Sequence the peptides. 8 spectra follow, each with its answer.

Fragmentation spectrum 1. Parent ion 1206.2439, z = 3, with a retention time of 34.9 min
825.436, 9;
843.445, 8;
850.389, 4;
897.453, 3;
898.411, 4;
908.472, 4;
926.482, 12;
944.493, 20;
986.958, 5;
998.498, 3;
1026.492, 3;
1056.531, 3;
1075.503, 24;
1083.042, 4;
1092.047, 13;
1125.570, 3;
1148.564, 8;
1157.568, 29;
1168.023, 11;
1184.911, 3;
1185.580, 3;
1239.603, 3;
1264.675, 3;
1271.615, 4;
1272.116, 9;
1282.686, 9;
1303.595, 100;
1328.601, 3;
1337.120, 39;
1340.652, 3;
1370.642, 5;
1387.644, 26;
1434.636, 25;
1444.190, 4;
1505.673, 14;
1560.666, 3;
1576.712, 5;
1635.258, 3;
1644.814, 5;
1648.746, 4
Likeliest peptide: EKETEIITPQISQM(ox)PVEAAAMPMPQAQSTDSNK
Confidence: 0.90
PTMs: oxidation on M14; Chemical formula: C151H250N40O56S3; Bond coverage: 12 of 32; Protein: Biotin carboxyl carrier protein of acetyl-CoA carboxylase (accB, A0A0H3JRK8)
Marked peaks:
b7-H2O 825.436
b7 843.445
y8 850.389
b8-H2O 926.482
b8 944.493
y19(2+) 986.958
b19(2+) 1056.531
y10 1075.503
b20-H2O(2+) 1083.042
b20(2+) 1092.047
b21-H2O(2+) 1148.564
b21(2+) 1157.568
y22(2+) 1168.023
precursor-CH4SO(3+) 1184.911
b11-H2O 1264.675
b23(2+) 1271.615
b23(2+) isotope 1272.116
b11 1282.686
y12 1303.595
y25-NH3(2+) 1328.601
y25(2+) 1337.120
y26(2+) 1387.644
y13 1434.636
y27(2+) 1444.190
y14 1505.673
y15 1576.712
b30(2+) 1635.258
b14 1644.814

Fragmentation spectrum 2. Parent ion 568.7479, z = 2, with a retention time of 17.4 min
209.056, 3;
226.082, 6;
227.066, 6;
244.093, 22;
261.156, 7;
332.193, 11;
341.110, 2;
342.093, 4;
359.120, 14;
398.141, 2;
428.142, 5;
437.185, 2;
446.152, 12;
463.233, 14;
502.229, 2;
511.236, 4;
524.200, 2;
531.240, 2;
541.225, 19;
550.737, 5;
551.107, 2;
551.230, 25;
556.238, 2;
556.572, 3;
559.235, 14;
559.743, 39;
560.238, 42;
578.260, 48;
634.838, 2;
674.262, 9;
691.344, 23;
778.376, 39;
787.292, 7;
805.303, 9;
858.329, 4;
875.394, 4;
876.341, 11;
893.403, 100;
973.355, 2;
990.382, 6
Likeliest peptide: DQDSIDMANK
Confidence: 0.99
PTMs: none; Chemical formula: C44H73N13O20S; Bond coverage: 9 of 9; Protein: Bifunctional purine biosynthesis protein PurH (purH, P67543)
Marked peaks:
b2-H2O 226.082
b2-NH3 227.066
b2 244.093
y2 261.156
y3 332.193
b3-H2O 341.110
b3-NH3 342.093
b3 359.120
b4-H2O 428.142
b4 446.152
y4 463.233
y9-H2O(2+) 502.229
y9(2+) 511.236
a5 531.240
b5-H2O 541.225
b5 559.235
precursor-H2O(2+) 559.743
precursor-NH3(2+) 560.238
y5 578.260
b6 674.262
y6 691.344
y7 778.376
b7-H2O 787.292
b7 805.303
b8-H2O 858.329
y8-H2O 875.394
b8 876.341
y8 893.403
b9-NH3 973.355
b9 990.382

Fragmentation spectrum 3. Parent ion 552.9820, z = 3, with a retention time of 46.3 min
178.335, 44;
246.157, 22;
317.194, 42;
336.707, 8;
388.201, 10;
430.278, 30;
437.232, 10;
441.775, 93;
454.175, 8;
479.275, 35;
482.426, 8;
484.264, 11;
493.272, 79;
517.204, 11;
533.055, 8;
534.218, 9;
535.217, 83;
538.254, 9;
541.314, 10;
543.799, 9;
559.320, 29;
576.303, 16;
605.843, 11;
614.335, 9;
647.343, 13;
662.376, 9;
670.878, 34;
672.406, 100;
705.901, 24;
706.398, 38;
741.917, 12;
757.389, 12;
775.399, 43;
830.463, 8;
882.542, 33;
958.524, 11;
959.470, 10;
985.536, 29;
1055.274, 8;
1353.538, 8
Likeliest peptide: VFSIEAQPIIELAAR
Confidence: 0.99
PTMs: none; Chemical formula: C76H125N19O22; Bond coverage: 10 of 14
Marked peaks:
y2 246.157
y3 317.194
y6(2+) 336.707
y4 430.278
y8(2+) 441.775
y5 559.320
b5 576.303
y11(2+) 605.843
b6 647.343
y6 672.406
y13(2+) 705.901
y13(2+) isotope 706.398
b7-H2O 757.389
b7 775.399
y8 882.542
b9 985.536

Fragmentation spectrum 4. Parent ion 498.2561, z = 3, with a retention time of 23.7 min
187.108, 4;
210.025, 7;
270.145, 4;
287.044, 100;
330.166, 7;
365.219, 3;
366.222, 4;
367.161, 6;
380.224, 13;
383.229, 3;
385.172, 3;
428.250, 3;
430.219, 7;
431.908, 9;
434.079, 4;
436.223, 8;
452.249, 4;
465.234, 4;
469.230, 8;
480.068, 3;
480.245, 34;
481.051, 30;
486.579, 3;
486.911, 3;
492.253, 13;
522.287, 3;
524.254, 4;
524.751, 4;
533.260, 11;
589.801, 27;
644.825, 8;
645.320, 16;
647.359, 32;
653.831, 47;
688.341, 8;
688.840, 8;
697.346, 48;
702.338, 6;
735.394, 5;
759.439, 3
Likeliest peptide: VSQIQSDHLFYR
Confidence: 0.99
PTMs: none; Chemical formula: C67H101N19O20; Bond coverage: 6 of 11; Protein: Phosphoribosylamine--glycine ligase (purD, P65895)
Marked peaks:
b2 187.108
b4 428.250
y10(3+) 436.223
y11(3+) 465.234
y7(2+) 469.230
precursor-H2O(3+) 492.253
y8-H2O(2+) 524.254
y8-NH3(2+) 524.751
y8(2+) 533.260
y9(2+) 589.801
y10-H2O(2+) 644.825
y10-NH3(2+) 645.320
y10(2+) 653.831
y11-H2O(2+) 688.341
y11-H2O(2+) isotope 688.840
y11(2+) 697.346
y5 735.394

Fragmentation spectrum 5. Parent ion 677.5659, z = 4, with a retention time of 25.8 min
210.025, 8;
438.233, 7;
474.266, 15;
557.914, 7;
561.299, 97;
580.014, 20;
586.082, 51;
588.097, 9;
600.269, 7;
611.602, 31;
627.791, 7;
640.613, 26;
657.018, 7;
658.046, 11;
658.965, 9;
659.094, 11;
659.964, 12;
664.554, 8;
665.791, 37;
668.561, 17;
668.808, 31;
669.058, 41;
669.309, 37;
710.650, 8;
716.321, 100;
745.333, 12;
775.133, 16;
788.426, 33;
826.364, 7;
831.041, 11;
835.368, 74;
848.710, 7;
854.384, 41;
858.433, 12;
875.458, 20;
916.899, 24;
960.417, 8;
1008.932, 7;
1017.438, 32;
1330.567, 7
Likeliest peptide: SPNTEIYQHEMPGGQYSNLSQQAK
Confidence: 0.90
PTMs: none; Chemical formula: C115H175N33O41S; Bond coverage: 8 of 23; Protein: Pyruvate carboxylase (pycA, A0A0H3JRU9)
Marked peaks:
y8(2+) 438.233
y4 474.266
y5 561.299
b10(2+) 600.269
b11(2+) 665.791
y7 788.426
b15-H2O(2+) 826.364
b15(2+) 835.368
y8-NH3 858.433
y8 875.458
b16(2+) 916.899
b17(2+) 960.417
b18-NH3(2+) 1008.932
b18(2+) 1017.438
b11 1330.567

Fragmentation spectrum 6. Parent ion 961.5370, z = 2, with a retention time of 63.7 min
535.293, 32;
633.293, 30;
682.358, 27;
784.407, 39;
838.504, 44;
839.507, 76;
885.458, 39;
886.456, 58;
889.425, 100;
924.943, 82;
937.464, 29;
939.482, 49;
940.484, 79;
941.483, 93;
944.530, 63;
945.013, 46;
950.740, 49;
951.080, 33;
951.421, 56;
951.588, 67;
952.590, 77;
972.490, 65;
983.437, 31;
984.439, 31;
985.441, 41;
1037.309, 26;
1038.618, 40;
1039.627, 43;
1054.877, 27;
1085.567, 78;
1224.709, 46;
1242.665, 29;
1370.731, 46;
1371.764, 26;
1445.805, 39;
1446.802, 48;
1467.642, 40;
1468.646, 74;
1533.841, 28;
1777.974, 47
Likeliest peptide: DIVLIGAGVLSTTFGSMLK
Confidence: 0.90
PTMs: none; Chemical formula: C87H148N20O26S; Bond coverage: 5 of 18; Protein: Probable malate:quinone oxidoreductase 2 (mqo2, P65424)
Marked peaks:
y5 535.293
y6 682.358
b9 838.504
b10 951.588
b10 isotope 952.590
b11 1038.618
b11 isotope 1039.627

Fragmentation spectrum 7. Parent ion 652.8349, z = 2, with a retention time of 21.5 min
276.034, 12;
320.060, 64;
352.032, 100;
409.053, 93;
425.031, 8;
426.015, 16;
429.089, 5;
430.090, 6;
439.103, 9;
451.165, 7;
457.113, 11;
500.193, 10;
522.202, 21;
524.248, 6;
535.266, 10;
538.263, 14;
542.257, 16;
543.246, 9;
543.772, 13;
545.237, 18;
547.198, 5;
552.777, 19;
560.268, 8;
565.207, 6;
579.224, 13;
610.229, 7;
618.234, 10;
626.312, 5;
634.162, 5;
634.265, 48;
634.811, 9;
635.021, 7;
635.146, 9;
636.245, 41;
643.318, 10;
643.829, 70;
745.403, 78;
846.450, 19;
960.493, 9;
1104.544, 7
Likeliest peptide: SLGSNTPINM(ox)VR
Confidence: 0.90
PTMs: oxidation on M10; Chemical formula: C53H93N17O19S; Bond coverage: 5 of 11; Protein: Small ribosomal subunit protein uS5 (rpsE, P66578)
Marked peaks:
y4 535.266
b6-H2O 542.257
b6-NH3 543.246
y10-H2O(2+) 543.772
y10(2+) 552.777
b6 560.268
precursor-H2O(2+) 643.829
y6 745.403
y7 846.450
y8 960.493
y10 1104.544

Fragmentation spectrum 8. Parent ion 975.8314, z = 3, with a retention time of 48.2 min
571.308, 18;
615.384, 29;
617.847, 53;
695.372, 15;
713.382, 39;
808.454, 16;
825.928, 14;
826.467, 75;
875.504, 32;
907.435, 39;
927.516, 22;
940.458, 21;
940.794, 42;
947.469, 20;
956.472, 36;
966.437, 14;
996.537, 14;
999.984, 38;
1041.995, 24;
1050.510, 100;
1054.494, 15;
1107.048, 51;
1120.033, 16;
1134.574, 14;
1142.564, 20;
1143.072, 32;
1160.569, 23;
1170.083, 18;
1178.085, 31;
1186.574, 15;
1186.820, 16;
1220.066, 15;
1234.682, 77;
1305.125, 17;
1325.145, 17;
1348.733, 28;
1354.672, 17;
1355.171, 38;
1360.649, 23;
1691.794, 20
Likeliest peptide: TGDIAIAAITSC(cam)TNTSNPYVM(ox)LGAGLVAK
Confidence: 0.90
PTMs: carbamidomethylation on C12 and oxidation on M21; Chemical formula: C125H209N33O43S2; Bond coverage: 11 of 28; Protein: Aconitate hydratase A (acnA, P63433)
Marked peaks:
b6 571.308
y7 615.384
y12(2+) 617.847
b8-H2O 695.372
b8 713.382
b9-H2O 808.454
y16(2+) 825.928
b9 826.467
y9 875.504
b10 927.516
y18-H2O(2+) 947.469
y18(2+) 956.472
b11-H2O 996.537
y19(2+) 999.984
y20-NH3(2+) 1041.995
y20(2+) 1050.510
y21(2+) 1107.048
y22(2+) 1142.564
y22(2+) isotope 1143.072
y23(2+) 1178.085
y12 1234.682
y13 1348.733
b17 1691.794

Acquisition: The material is from Staphylococcus aureus. Activity-based protein profiling was used to find active retaining glycosidases in methicillin-resistant Staphylococcus aureus as possible drug targets. Live USA300 JE2 cells were labelled with a cocktail of three biotinylated glycosidase probes or with DMSO vehicle, in three biological replicates, and the probe-bound proteins were enriched on streptavidin and identified by LC-MS/MS. Candidate enzymes were then tested by CRISPRi silencing for growth, biofilm formation and virulence. Live cells labelled with biotinylated probes (2 µM) or DMSO, lysed in RIPA, streptavidin enrichment, on-bead trypsin digestion, C18 cleanup; nanoLC C18 60 min gradient, Orbitrap Exploris 480 DDA Top20; Proteome Discoverer 2.5. Sample conditions: strain: USA300 JE2; material: cells; medium: tryptic soy agar with 100 mM MgCl2; time: 24 h growth; extract: streptavidin enrichment of probe-labelled proteins. Digestion protease: trypsin. Precursor fragmentation: CID.